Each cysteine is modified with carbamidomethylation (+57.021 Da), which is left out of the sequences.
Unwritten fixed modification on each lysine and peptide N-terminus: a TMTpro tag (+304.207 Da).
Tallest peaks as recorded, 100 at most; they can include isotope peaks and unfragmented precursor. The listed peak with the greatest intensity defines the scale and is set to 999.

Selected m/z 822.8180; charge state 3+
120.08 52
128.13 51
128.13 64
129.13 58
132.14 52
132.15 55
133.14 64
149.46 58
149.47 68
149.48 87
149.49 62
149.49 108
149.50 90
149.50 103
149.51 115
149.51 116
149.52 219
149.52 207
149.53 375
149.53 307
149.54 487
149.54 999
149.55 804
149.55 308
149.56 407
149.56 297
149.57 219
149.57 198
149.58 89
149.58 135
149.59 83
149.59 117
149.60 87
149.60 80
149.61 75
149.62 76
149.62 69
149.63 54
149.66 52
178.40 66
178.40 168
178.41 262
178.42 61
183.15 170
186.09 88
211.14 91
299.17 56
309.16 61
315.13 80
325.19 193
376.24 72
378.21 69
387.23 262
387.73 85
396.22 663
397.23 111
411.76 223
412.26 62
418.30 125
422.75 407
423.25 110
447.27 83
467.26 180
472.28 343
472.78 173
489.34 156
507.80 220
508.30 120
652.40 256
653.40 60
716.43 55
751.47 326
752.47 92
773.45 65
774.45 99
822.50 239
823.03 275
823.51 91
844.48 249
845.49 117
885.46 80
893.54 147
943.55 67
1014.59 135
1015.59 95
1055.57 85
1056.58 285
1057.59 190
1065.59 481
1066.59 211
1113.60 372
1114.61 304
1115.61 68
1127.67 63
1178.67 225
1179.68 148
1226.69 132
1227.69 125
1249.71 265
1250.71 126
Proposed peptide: PTGGVGAVALLIGPNAPLIFER [90%]
Modifications: only the fixed ones | Molecular formula: C108[13C]7H189N27[15N]2O30 | Monoisotopic mass: 2465.4331 Da | Share of listed intensity explained: 16% | From protein: Hydroxymethylglutaryl-CoA synthase, cytoplasmic (HMGCS1, Q01581) | Observed mass: 2465.432 Da | Residues the ladder does not order: P1-V5, P14-A16, P17-R22
Labelled peaks:
120.08	imm F
128.13	reporter ion
128.13	reporter ion
129.13	reporter ion
132.14	reporter ion
132.15	reporter ion
133.14	reporter ion
716.43	b5+
773.45	b6+
774.45	y6+
844.48	b7+
845.49	b7+ isotope
943.55	b8+
1014.59	b9+
1015.59	b9+ isotope
1056.58	y9+
1057.59	y9+ isotope
1113.60	y10+
1114.61	y10+ isotope
1115.61	y10+ 2nd isotope
1127.67	b10+
1226.69	y11+
1227.69	y11+ isotope

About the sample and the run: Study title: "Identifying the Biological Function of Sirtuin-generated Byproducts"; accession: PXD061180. Organism: Homo sapiens. Experimental condition: strain: HCT116; material: cell lysate; extract: soluble fraction after 48-58 °C heat gradient; multiplexed treatments: water control, O-acetyl-ADP-ribose, ADP-ribose, nicotinamide, NAD, AMP (1 mM each). Protein digestion was performed with trypsin. The fragmentation method was HCD, and the measurements were made on Orbitrap Fusion Lumos.